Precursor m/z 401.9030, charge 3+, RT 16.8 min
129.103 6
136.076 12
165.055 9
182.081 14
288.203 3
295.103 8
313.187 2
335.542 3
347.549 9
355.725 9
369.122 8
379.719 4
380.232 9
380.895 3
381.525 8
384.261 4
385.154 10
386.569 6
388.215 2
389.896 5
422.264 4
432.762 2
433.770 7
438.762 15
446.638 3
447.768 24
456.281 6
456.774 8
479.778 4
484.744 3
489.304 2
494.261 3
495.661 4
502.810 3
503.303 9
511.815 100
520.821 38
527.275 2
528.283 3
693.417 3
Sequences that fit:
* RRLGVQPSKY | 0.90
Modified residues: none | Elemental formula: C53H90N18O14 | Matched intensity: 52% | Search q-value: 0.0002 | From protein: Melanoma-associated antigen F1 (MAGEF1, Q9HAY2) | Protein positions: 194-203 | Organism: Homo sapiens | Neutral mass: 1202.687 Da | Stretches of unproven order: R1-Q6, P7-S8
Assigned peaks: 511.815 = b9^2+; 447.768 = b8^2+; 438.762 = b8-H2O^2+; 182.081 = y1; 136.076 = imm Y; 355.725 = b6^2+; 503.303 = b9-NH3^2+; 502.810 = b9-H2O^2+; 494.261 = y4; 693.417 = b6-NH3; 313.187 = int(PSK)

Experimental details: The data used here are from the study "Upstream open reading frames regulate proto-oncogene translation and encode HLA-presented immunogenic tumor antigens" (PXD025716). Organism: Homo sapiens. Sample details: material: CD34-enriched hematopoietic progenitor cells from mobilized blood; clinical group: benign (no hematological malignancy); extract: HLA class I peptides (W6/32 immunoaffinity); method: nano-LC-MS/MS, Orbitrap Fusion Lumos, CID, positive. Peptides analyzed as is, no protease digest. The spectra were recorded with CID fragmentation.